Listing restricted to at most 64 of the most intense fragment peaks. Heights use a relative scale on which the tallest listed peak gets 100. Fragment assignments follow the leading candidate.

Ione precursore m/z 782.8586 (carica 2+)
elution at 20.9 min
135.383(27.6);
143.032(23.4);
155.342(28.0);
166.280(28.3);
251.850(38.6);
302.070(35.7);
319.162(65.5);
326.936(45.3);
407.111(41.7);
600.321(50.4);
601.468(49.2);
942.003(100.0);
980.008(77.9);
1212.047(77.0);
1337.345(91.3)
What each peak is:
* 319.162 = y3
What it could be:
1) SLEENTKESNNGDK | 60%
2) other | 40%
Measured neutral mass: 1563.703 Da

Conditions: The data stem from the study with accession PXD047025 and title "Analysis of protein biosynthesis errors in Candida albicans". Species sampled: Candida albicans. Recorded for this sample: strain: T0; genotype: wild type; material: cells; medium: YPD; time: exponential phase (OD 1.0-1.5). The protein sample was treated with trypsin for digestion. Note that the instrument was Q Exactive.